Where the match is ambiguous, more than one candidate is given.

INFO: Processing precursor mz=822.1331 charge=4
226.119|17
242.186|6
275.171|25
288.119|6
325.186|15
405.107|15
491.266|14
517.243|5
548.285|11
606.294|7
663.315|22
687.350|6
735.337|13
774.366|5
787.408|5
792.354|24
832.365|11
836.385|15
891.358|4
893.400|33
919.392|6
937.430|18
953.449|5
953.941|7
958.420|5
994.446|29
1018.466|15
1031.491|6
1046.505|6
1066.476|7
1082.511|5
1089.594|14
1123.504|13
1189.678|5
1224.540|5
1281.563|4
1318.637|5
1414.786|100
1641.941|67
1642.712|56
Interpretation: LKC[Carbamidomethyl]DEWSVNSVGKIEC[Carbamidomethyl]VSAETTEDC[Carbamidomethyl]IAK[Carbamidomethyl]
Confidence in the match: outside chance
Could also be: LKC[Carbamidomethyl]DEWSVNSVGKIEC[Carbamidomethyl]VSAETTED[Carbamidomethyl]C[Carbamidomethyl]IAK - outside chance; LKC[Carbamidomethyl]DEWSVNSVGKIEC[Carbamidomethyl]VSAETTE[Carbamidomethyl]DC[Carbamidomethyl]IAK - outside chance; LKC[Carbamidomethyl]DEWSVNSVGKIEC[Carbamidomethyl]VSAE[Carbamidomethyl]TTEDC[Carbamidomethyl]IAK - outside chance
The fragments leave the site open.
Peak assignments (top candidate):
y7 893.40
y8 994.45
y2 275.17
y6 792.35
y5 663.32
internal C[Carbamidomethyl]DE 405.11
b8 1018.47
y9 1123.50
y4 548.29
b6 832.37
b2 242.19
b7 919.39
internal SAE 288.12
b18++ 1046.51
b4 517.24
b16++ 953.45
y11 1281.56

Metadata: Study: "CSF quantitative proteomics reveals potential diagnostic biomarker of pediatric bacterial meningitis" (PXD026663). The sample analysed here came from Homo sapiens. Recorded for this sample: material: cerebrospinal fluid. Cleavage enzyme: trypsin. The spectra were recorded on Q Exactive. Peaks come from MaxQuant's processed lists, in which most multiply charged fragments are given as 1+.